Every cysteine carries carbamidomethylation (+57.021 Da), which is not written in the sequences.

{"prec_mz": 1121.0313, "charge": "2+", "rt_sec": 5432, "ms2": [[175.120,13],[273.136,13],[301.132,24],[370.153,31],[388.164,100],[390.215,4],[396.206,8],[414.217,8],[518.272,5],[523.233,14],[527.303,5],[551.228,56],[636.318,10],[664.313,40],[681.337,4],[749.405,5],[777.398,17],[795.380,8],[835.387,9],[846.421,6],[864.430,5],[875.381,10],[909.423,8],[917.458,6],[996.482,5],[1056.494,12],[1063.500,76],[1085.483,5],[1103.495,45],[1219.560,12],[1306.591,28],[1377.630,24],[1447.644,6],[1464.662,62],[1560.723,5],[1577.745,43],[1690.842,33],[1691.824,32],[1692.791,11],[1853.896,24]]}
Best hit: SYHYLLSASYFNNYQTNR - 99%
Mods: none
Calculated monoisotopic mass: 2240.0287 Da
Precursor error: +8.6 ppm
Cleavages seen: 14 of 17
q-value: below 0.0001
Matched peaks: y1 = 175.120 | y3 = 390.215 | y4 = 518.272 | y5 = 681.337 | y6 = 795.380 | y7 = 909.423 | y8 = 1056.494 | y9 = 1219.560 | y10 = 1306.591 | y11 = 1377.630 | y12 = 1464.662 | y13 = 1577.745 | y14 = 1690.842 | y15 = 1853.896 | b3 = 388.164 | b4 = 551.228 | b5 = 664.313 | b6 = 777.398 | b7 = 864.430 | b13 = 1560.723 | y12-NH3 = 1447.644 | b3-H2O = 370.153 | b7-H2O = 846.421 | b8-H2O = 917.458 | a4 = 523.233 | a5 = 636.318 | a6 = 749.405 | YH-CO internal = 273.136 | YH internal = 301.132 | HYL internal = 414.217 | HYLL internal = 527.303

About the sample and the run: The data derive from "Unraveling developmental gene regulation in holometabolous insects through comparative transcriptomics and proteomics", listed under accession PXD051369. Taxonomy: Bombyx mori. Sample details: material: whole animal; time: egg, freshly laid (white); stage: egg. Protein digestion was performed with trypsin. Spectra from Orbitrap Exploris 480, fragmentation method HCD.